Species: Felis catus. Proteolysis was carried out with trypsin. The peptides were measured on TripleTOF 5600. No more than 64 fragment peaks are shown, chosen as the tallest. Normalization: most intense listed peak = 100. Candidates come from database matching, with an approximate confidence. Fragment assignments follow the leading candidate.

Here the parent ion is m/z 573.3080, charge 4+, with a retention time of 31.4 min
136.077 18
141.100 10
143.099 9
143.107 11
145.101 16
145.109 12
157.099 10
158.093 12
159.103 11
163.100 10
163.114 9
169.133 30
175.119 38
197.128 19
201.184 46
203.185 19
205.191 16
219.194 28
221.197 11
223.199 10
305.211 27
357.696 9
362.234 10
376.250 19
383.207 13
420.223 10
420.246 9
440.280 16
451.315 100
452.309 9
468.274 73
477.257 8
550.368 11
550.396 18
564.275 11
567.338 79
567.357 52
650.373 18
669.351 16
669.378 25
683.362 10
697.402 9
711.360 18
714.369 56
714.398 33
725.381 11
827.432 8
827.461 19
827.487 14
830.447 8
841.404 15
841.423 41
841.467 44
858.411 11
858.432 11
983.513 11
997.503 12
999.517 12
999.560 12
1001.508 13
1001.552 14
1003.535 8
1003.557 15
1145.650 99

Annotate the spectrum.
y1 +K(+304.21) = 451.315 | y2 +V = 550.396 | y5^2+ +ENC(+57.02) = 477.257 | b1 +(+304.21)-Y = 468.274 | b2 +V = 567.338 | b3 +M(+15.99) = 714.369 | b4 +L = 827.461 | b8-CH4SO = 1145.650 | a1 = 440.280 | imm. Y = 136.077 | tag ion = 305.211

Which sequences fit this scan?
(+304.21)-YVM(+15.99)LPVADQENC(+57.02)VK(+304.21)
Confidence: confident, 99%
Alternatives: -

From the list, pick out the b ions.
b1, b2, b3 and b4.

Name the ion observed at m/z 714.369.
The signal at m/z 714.369 corresponds to b3, namely the first 3 residues (YVM), charge 1+.